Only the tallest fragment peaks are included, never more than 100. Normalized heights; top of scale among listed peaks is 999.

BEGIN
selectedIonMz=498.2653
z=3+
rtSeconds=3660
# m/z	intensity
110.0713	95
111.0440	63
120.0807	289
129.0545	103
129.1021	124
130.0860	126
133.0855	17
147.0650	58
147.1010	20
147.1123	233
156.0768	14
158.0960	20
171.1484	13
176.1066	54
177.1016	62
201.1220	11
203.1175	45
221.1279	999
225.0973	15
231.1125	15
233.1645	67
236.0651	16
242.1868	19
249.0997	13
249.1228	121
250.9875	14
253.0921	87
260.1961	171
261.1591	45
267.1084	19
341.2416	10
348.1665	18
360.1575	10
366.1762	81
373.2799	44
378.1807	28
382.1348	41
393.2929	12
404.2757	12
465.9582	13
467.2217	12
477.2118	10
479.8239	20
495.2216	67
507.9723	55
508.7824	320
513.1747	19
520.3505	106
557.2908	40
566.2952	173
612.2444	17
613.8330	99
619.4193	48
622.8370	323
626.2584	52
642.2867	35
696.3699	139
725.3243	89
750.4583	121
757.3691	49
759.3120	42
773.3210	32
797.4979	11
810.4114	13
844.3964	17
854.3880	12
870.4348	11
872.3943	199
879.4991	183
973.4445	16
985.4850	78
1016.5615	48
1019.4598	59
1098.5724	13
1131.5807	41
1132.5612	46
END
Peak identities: 147.1123 -> y1 +K, 260.1961 -> y2 +L, 373.2799 -> y3 +L, 520.3505 -> y4 +F, 619.4193 -> y5 +V, 750.4583 -> y6 +M, 879.4991 -> y7 +E, 1016.5615 -> y8 +H, 508.7824 -> y8^2, 1131.5807 -> y9 +D, 566.2952 -> y9^2, 622.8370 -> y10^2 +L, 696.3699 -> y11^2 +F, 249.1228 -> b2 +TF, 973.4445 -> b8, 129.1021 -> y1-H2O, 130.0860 -> y1-NH3, 242.1868 -> y2-H2O, 557.2908 -> y9-H2O^2, 613.8330 -> y10-H2O^2, 231.1125 -> b2-H2O, 725.3243 -> b6-H2O, 221.1279 -> a2, 225.0973 -> internal-DH-CO, 233.1645 -> internal-FL-CO, 249.0997 -> internal-HE-H2O, 253.0921 -> internal-DH, 261.1591 -> internal-FL, 267.1084 -> internal-HE, 360.1575 -> internal-EMV, 366.1762 -> internal-LDH, 378.1807 -> internal-MVF, 382.1348 -> internal-DHE, 495.2216 -> internal-LDHE, 513.1747 -> internal-DHEM, 110.0713 -> imm H, 120.0807 -> imm F
Potential peptides:
1. TFLDHEMVFLLK [0.99]
Chemical formula: C71H109N15O18S
Monoisotopic mass: 1491.7796 Da
Precursor error: -3.7 ppm
Protein: Mediator of RNA polymerase II transcription subunit 18 (MED18, Q9BUE0)
Protein positions: 50-61
Observed mass: 1491.774 Da
Stretches of unproven order: none

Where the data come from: This sample is of Homo sapiens origin. The fragmentation method was HCD.